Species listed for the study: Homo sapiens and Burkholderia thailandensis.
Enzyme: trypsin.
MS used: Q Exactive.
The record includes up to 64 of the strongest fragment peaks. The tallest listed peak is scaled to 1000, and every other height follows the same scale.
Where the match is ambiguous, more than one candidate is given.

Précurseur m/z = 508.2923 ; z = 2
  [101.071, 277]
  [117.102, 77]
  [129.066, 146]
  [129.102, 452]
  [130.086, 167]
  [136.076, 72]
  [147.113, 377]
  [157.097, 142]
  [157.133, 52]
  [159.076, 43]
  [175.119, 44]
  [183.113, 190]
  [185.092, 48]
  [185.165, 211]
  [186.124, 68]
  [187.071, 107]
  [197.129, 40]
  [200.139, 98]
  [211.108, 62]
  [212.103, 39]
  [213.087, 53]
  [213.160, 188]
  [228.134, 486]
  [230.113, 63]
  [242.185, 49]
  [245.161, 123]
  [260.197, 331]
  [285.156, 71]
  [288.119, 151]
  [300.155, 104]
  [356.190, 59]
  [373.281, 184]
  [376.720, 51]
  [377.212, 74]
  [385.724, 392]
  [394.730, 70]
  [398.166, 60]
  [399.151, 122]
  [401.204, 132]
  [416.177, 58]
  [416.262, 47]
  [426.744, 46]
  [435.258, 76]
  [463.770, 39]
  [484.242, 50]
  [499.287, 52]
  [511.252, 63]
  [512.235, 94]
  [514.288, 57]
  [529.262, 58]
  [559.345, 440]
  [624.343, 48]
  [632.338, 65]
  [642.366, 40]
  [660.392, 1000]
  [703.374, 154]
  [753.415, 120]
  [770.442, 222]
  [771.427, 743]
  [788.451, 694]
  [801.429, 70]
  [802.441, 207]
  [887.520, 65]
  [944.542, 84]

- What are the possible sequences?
  AGVQTGEILK (0.99)

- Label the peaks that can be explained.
  660.392 -> y6+ | 771.427 -> y7-NH3+ | 788.451 -> y7+ | 228.134 -> b3+ | 129.102 -> y1-H2O+ | 559.345 -> y5+ | 385.724 -> y7-H2O++ | 147.113 -> y1+ | 260.197 -> y2+ | 101.071 -> a2+ | 770.442 -> y7-H2O+ | 373.281 -> y3+ | 130.086 -> y1-NH3+ | 288.119 -> internal TGE | 129.066 -> b2+ | 157.097 -> internal GV | 401.204 -> internal TGEI | 187.071 -> internal GE | 300.155 -> internal GEI | 200.139 -> a3+ | 944.542 -> y9+ | 435.258 -> y8-H2O++ | 285.156 -> internal GVQ | 394.730 -> y7++ | 887.520 -> y8+ | 230.113 -> internal QT | 356.190 -> b4+ | 416.177 -> internal QTGE | 499.287 -> precursor-H2O++ | 242.185 -> y2-H2O+ | 159.076 -> internal TG | 463.770 -> y9-H2O++ | 212.103 -> internal QT-H2O

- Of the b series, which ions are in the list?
  b2, b3 and b4.